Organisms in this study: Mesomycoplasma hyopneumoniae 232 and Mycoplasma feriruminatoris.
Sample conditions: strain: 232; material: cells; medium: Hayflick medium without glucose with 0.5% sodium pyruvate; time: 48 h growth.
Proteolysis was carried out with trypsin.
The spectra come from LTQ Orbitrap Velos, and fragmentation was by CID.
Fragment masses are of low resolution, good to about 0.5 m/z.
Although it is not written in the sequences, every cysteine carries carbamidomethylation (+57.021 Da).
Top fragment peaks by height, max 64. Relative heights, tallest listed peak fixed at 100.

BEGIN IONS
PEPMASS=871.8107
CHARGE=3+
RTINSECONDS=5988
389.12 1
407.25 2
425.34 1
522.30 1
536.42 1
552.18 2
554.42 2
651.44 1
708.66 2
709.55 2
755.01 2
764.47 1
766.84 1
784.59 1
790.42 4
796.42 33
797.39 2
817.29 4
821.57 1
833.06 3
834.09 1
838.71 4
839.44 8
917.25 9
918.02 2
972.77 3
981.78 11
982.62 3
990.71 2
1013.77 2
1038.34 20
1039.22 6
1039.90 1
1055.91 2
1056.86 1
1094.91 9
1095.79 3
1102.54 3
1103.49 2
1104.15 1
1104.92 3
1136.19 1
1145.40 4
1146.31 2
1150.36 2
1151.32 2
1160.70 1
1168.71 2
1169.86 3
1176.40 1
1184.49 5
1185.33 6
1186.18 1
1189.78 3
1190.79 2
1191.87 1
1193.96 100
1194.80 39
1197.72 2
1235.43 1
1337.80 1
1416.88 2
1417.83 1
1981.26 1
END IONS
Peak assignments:
mz,ion
1102.54,y9
1189.78,y10 +S
1416.88,y12 +NI
817.29,y14++ +TD
917.25,y16++ +SI
1038.34,y18++ +LE
1094.91,y19++ +I
1145.40,y20++ +T
1193.96,y21++ +P
796.42,y21+++
972.77,y17-H2O++
981.78,b9 or y17++
1103.49,y9 isotope
1190.79,y10 isotope
1417.83,y12 isotope
Leading candidate: VKPTILESITDNISPIKIEDEMK, probability 0.99
Formula: C115H197N27O39S
Monoisotopic mass: 2612.3983 Da
Bond coverage: 9 of 22
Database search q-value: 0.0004